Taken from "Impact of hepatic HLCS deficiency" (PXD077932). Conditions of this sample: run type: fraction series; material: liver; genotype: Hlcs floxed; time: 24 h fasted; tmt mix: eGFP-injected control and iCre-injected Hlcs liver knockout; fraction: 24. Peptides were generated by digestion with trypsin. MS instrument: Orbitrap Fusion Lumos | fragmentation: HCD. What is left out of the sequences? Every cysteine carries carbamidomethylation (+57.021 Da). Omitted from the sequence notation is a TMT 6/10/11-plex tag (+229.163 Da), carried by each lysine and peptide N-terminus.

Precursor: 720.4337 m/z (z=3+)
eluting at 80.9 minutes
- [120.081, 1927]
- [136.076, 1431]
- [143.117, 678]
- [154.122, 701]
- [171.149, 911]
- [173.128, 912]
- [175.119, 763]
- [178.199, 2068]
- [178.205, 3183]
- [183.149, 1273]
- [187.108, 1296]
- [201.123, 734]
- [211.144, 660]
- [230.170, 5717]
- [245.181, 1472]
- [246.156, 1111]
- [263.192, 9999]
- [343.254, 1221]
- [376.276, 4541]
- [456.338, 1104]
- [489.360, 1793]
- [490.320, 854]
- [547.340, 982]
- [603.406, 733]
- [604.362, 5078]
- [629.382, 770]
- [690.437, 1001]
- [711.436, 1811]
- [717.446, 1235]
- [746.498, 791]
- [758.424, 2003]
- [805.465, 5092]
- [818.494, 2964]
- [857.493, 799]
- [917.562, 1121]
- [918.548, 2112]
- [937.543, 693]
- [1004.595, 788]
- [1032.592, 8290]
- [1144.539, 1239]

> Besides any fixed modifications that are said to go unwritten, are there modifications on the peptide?
No modification to report.

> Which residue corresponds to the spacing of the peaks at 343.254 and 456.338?
With a residue mass of 113.084, leucine or isoleucine (L/I) matches the gap of 113.084.

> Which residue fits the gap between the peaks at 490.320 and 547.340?
Peak-to-peak difference 57.020; matches glycine (G), residue mass 57.021.

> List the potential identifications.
{"LLFSDLNPLVTLGGNK": "99%"}

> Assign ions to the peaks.
imm(F) 120.081
internal VT-CO 173.128
internal PL-CO 183.149
internal VT 201.123
internal PL 211.144
tag ion 230.170
b1+ 343.254
y1+ 376.276
b2+ 456.338
y2+ 490.320
y3+ 547.340
b3+ 603.406
y4+ 604.362
b4+ 690.437
y5+ 717.446
b5+ 805.465
y6+ 818.494
y7+ 917.562
b6+ 918.548
a7+ 1004.595
b7+ 1032.592

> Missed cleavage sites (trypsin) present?
No, none.

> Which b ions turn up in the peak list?
b1, b2, b3, b4, b5, b6 and b7.